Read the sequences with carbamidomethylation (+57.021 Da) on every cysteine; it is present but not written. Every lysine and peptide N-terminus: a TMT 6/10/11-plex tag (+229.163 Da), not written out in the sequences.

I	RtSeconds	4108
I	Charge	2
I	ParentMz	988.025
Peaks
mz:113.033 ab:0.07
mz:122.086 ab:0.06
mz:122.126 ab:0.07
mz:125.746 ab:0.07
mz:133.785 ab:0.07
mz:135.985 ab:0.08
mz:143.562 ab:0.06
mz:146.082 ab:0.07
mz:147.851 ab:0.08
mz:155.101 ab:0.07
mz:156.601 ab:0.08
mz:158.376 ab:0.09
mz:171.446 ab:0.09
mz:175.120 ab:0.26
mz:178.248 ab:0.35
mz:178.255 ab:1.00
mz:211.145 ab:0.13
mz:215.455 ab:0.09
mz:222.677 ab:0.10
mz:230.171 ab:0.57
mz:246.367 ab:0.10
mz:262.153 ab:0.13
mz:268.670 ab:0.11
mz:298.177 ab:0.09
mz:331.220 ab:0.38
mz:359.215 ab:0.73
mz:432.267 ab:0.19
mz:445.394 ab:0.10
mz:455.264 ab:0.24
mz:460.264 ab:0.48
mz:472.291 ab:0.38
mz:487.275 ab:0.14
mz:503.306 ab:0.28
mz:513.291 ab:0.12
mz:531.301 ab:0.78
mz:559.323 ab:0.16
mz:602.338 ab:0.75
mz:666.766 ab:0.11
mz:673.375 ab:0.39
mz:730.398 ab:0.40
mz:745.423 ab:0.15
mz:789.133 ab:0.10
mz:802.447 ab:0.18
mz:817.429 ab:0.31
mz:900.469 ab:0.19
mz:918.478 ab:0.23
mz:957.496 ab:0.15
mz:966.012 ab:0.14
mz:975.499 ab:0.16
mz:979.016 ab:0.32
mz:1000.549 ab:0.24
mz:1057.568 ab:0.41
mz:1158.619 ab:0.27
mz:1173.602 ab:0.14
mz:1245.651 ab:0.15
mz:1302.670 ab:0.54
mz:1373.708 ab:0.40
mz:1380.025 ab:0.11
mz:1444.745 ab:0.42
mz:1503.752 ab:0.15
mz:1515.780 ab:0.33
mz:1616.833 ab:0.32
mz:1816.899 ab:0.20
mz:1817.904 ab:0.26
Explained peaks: y1 at 175.120; internal PL at 211.145; whole tag at 230.171; y2 at 262.153; internal SPL at 298.177; a1 at 331.220; b1 at 359.215; a2 at 432.267; y4-NH3 at 455.264; b2 at 460.264; y4 at 472.291; a3 at 503.306; b3-H2O at 513.291; b3 at 531.301; y5 at 559.323; b4 at 602.338; b5 at 673.375; b6 at 730.398; y7 at 745.423; y8 at 802.447; b7 at 817.429; b8-H2O at 900.469; b8 at 918.478; b9-H2O at 957.496; b9 at 975.499; p-H2O(2+) at 979.016; y10 at 1000.549; y11 at 1057.568; y12 at 1158.619; b11 at 1173.602; y13 at 1245.651; y14 at 1302.670; y15 at 1373.708; y16 at 1444.745; b15 at 1503.752; y17 at 1515.780; y18 at 1616.833
Best hit: ETAAAGSTGPTGSVSPLSR (confidence 0.99)
Modifications: only the fixed ones
Explained intensity: 75%
Taxon: Desulfitobacterium hafniense

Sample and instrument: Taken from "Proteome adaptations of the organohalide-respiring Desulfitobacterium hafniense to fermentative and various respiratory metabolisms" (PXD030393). The sample derives from Desulfitobacterium hafniense DCB-2. Sample details: strain: DCB-2; material: cells; extract: OFF-Gel peptide fraction; fraction: 08. The protease here was trypsin. MS2 spectra: HCD, acquired on Orbitrap Fusion Lumos.